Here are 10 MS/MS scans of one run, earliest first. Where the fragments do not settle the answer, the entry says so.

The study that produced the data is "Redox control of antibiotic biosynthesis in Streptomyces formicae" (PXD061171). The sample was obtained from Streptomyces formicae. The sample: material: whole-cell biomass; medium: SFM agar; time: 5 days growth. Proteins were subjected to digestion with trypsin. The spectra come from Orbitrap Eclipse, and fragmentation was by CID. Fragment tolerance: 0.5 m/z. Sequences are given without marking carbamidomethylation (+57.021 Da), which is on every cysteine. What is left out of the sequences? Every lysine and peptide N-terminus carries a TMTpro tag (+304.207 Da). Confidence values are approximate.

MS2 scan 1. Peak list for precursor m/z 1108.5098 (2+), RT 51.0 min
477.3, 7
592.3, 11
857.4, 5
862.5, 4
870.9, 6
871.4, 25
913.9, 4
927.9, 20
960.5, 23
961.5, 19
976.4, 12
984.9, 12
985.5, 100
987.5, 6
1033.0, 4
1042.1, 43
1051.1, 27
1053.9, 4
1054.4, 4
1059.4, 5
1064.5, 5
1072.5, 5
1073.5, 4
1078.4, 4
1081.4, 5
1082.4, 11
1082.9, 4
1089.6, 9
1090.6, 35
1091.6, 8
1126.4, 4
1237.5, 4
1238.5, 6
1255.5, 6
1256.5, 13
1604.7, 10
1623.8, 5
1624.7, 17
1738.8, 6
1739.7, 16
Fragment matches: 477.3 [b2], 592.3 [b3], 870.9 [b14 2+], 960.5 [b6], 984.9 [b16 2+], 1072.5 [b7-NH3], 1073.5 [b7-NH3 isotope], 1089.6 [b7], 1126.4 [y11], 1237.5 [y12-H2O], 1238.5 [y12-NH3], 1255.5 [y12], 1623.8 [y15], 1738.8 [y16]
Shortlist:
#1 GDDRPDEGPSSGEHIDLD via the M+1 peak (probable, 90%)
Bonds covered: 6 of 17
Taxon: Streptomyces formicae

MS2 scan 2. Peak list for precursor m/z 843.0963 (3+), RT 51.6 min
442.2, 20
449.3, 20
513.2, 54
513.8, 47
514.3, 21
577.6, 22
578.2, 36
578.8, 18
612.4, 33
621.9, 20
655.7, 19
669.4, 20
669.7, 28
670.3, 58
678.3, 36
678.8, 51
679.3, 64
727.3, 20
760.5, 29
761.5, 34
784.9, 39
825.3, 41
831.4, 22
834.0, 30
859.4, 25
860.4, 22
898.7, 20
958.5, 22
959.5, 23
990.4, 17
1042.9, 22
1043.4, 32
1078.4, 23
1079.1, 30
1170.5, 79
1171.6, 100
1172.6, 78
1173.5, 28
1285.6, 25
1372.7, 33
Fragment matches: 442.2 [y4], 449.3 [b6 2+], 513.2 [y5], 513.8 [b7 2+], 578.2 [b8 2+], 612.4 [y6], 621.9 [b9 2+], 669.7 [b10-H2O 2+], 679.3 [b10 2+], 727.3 [b11 2+], 760.5 [b5], 784.9 [b12 2+], 859.4 [y8], 958.5 [y9], 1043.4 [b17 2+], 1078.4 [b18 2+], 1170.5 [y11]
Shortlist:
#1 GVAVEHQ(deam)ESNPDVSCVAAPVR via the M+1 peak (uncertain, 60%)
#2 GVAVEHQESN(deam)PDVSCVAAPVR via the M+1 peak (outside chance, 25%)
Taxon: Streptomyces formicae

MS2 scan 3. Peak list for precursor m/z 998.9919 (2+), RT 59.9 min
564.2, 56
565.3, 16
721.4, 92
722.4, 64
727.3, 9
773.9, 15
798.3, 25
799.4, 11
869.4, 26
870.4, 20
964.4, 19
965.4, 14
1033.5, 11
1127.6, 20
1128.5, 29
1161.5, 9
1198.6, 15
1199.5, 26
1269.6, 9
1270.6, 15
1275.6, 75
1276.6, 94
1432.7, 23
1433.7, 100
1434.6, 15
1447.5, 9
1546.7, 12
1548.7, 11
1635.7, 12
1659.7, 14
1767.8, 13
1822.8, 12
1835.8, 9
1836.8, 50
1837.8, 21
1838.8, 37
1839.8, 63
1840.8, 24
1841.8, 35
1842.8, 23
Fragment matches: 564.2 [b3], 565.3 [b3 isotope], 721.4 [y6], 727.3 [b4], 798.3 [b5], 799.4 [b5 isotope], 869.4 [b6], 965.4 [y8], 1128.5 [y9], 1161.5 [b8], 1199.5 [y10], 1270.6 [y11], 1276.6 [b9], 1433.7 [y12], 1434.6 [y12 isotope], 1447.5 [b11], 1546.7 [b12], 1548.7 [y13], 1635.7 [y14], 1659.7 [b13], 1822.8 [b14]
Shortlist:
#1 GSDYAAYQ(deam)DGNVIYR (favoured, 80%)
#2 GSDYAAYQDGN(deam)VIYR (outside chance, 10%)
Taxon: Streptomyces formicae

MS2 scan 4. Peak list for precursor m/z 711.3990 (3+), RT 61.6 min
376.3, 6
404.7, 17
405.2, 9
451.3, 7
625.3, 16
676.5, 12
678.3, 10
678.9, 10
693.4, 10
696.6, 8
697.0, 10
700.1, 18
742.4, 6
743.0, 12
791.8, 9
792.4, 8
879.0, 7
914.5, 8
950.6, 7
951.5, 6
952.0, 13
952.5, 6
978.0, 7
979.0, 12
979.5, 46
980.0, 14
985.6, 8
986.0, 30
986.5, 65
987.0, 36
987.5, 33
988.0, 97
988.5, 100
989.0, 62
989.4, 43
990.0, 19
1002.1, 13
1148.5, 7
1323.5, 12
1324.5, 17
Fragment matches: 376.3 [b1], 404.7 [b2 2+], 678.9 [b6 2+], 742.4 [b7 2+], 791.8 [b8 2+], 879.0 [y12 2+], 979.5 [b12 2+], 1323.5 [y11]
Shortlist:
#1 AKPTWYQVSTADR via the M+1 peak (secure, 98%)
Bonds covered: 6 of 12
Taxon: Streptomyces formicae

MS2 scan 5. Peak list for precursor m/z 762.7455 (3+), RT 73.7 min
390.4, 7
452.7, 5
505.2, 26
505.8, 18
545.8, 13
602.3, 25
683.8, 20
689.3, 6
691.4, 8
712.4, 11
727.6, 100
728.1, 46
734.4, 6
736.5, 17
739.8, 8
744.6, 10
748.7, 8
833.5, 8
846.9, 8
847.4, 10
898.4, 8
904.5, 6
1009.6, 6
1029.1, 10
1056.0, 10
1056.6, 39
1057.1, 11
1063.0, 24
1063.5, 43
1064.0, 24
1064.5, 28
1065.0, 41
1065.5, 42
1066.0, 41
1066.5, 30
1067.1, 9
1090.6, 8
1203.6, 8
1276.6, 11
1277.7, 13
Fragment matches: 390.4 [y4 2+], 505.2 [y6 2+], 689.3 [b9 2+], 833.5 [b4-NH3], 898.4 [y13 2+], 1009.6 [y6], 1056.0 [b13 2+], 1276.6 [b8]
Shortlist:
#1 WAQCVVLDTEGKDR via the M+1 peak (uncertain, 40%)

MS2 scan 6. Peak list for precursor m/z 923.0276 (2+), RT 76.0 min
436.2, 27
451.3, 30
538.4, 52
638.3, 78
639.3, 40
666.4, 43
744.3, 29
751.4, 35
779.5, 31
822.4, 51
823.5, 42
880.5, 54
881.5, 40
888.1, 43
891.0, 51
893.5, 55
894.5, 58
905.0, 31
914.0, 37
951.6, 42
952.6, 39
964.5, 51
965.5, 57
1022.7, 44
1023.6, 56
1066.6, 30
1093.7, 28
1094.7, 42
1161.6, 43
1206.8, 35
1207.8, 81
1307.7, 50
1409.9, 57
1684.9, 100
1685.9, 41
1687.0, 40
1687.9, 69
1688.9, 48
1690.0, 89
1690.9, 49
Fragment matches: 436.2 [b1], 451.3 [y1], 538.4 [y2], 638.3 [b3], 639.3 [b3 isotope], 666.4 [y3], 751.4 [b4], 779.5 [y4], 822.4 [b5], 880.5 [y5], 893.5 [b6], 951.6 [y6], 964.5 [b7], 1022.7 [y7], 1093.7 [y8], 1206.8 [y9]
Shortlist:
#1 MSDLAAATLQSK via the M+1 peak (secure, 99%)
Bonds covered: 10 of 11

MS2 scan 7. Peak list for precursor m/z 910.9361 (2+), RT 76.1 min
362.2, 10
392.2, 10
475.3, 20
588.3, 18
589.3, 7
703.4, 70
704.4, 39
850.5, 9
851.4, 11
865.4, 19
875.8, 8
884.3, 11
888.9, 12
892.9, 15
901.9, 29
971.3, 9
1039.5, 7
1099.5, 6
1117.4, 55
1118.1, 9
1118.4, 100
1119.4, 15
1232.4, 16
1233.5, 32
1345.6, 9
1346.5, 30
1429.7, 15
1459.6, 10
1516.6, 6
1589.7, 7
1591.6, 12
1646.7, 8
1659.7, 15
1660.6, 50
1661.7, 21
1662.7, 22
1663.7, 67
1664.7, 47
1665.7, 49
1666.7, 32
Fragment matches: 362.2 [b1], 392.2 [y3], 475.3 [b2], 588.3 [b3], 589.3 [b3 isotope], 703.4 [b4], 704.4 [b4 isotope], 850.5 [b5], 1099.5 [y9-H2O], 1117.4 [y9], 1232.4 [y10], 1345.6 [y11]
Shortlist:
#1 GLLDFSTCTECGR via the M+1 peak (favoured, 80%)
#2 GILDFSTCTECGR via the M+1 peak (outside chance, 20%)

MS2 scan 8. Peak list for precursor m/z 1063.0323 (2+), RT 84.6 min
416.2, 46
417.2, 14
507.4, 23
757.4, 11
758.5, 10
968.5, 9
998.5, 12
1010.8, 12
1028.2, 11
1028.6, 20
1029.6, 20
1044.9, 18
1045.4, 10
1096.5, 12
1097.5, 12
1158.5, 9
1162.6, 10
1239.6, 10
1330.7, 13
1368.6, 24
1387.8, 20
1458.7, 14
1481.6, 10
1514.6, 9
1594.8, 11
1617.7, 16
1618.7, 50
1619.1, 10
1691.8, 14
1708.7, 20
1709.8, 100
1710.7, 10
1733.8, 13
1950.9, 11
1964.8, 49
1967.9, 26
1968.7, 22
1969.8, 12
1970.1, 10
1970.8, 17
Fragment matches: 416.2 [y4], 417.2 [y4 isotope], 507.4 [b2], 757.4 [y7], 1028.6 [y10], 1096.5 [b8], 1368.6 [y14-H2O], 1617.7 [y16], 1708.7 [b14]
Shortlist:
#1 SDCAGTAEAAELIDGALR via the M+1 peak (uncertain, 60%)

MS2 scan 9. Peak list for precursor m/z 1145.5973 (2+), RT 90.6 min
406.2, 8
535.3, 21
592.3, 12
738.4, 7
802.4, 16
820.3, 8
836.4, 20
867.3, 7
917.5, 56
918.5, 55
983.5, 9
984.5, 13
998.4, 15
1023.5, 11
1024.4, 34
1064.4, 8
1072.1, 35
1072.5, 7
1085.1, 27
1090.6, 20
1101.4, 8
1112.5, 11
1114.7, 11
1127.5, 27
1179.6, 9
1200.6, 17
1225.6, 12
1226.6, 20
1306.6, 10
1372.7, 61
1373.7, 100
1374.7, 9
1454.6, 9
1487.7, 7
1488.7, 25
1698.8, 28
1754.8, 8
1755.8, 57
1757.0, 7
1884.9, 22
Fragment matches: 406.2 [b1], 535.3 [b2], 592.3 [b3], 802.4 [b5], 836.4 [y8], 917.5 [b6], 983.5 [y9], 1064.4 [b7], 1225.6 [y11], 1306.6 [b9], 1372.7 [y12], 1487.7 [y13], 1754.8 [y16]
Shortlist:
#1 TEGPLDFNQFGGYTLVAR via the M+1 peak (probable, 85%)
Bonds covered: 8 of 17
Taxon: Streptomyces formicae

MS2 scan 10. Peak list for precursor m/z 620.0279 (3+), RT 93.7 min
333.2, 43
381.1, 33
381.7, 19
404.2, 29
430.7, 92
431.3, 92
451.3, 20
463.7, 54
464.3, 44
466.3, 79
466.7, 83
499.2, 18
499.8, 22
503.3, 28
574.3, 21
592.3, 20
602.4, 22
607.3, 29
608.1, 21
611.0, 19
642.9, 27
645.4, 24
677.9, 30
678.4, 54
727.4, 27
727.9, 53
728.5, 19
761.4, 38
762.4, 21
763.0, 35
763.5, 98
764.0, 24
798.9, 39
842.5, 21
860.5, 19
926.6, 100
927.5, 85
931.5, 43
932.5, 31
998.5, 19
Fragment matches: 333.2 [y3], 404.2 [y4], 463.7 [y10 2+], 499.8 [y11 2+], 503.3 [y5], 574.3 [y6], 607.3 [b10 2+], 611.0 [y14-H2O 2+], 642.9 [b11 2+], 645.4 [y7], 678.4 [b12 2+], 727.9 [b13 2+], 761.4 [b5], 762.4 [b5 isotope], 763.0 [b14 2+], 798.9 [b15 2+], 860.5 [b6], 926.6 [y10], 931.5 [b7], 932.5 [b7 isotope]
Shortlist:
#1 AWGAAVAPLAAAVAASR via the M+1 peak (secure, 99%)
Bonds covered: 9 of 16
Taxon: Streptomyces formicae